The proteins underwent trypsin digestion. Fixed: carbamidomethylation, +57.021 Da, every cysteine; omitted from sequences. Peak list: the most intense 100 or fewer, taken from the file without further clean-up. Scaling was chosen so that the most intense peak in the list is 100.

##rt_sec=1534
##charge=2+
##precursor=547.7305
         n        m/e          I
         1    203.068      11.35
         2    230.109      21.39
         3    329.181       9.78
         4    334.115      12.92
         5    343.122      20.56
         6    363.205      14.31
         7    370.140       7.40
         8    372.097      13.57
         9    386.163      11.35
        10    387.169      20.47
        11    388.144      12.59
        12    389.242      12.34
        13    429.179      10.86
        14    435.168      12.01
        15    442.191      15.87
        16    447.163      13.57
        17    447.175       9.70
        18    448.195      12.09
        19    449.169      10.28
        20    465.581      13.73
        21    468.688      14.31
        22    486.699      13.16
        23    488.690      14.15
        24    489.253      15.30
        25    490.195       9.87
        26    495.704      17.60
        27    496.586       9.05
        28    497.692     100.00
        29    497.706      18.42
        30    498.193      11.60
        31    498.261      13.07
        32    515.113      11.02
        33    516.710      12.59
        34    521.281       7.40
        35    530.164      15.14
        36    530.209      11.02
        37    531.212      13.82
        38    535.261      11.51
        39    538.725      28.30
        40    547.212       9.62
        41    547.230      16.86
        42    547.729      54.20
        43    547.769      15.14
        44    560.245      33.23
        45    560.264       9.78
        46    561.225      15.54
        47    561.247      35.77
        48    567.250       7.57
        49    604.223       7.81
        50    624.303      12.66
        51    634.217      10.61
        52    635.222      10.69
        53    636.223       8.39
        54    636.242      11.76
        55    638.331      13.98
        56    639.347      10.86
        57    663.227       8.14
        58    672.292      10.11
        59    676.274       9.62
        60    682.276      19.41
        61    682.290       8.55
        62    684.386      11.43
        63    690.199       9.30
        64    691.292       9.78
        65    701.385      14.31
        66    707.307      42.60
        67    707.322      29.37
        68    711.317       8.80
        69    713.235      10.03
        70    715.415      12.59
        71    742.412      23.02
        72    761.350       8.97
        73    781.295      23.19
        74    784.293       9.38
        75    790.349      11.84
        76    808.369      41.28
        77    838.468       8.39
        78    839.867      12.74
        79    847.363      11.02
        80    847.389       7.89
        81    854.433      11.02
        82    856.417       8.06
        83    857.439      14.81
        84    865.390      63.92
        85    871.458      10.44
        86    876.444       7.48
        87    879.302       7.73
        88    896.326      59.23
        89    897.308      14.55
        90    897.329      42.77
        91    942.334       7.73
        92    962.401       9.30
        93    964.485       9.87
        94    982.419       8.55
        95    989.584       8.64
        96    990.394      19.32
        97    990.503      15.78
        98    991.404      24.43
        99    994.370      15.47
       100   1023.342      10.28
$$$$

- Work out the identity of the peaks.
  447.163 -> y3, 560.245 -> y4, 707.322 -> y5, 808.369 -> y6, 865.390 -> y7, 388.144 -> b4, 790.349 -> y6-H2O, 847.363 -> y7-H2O, 962.401 -> y8-H2O, 370.140 -> b4-H2O, 538.725 -> precursor-H2O++, 547.729 -> precursor++

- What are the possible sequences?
  NDGTFIGY[Phospho]K
Assignment confidence: 99%

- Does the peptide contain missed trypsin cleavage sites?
  Count: 0.

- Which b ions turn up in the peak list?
  b4.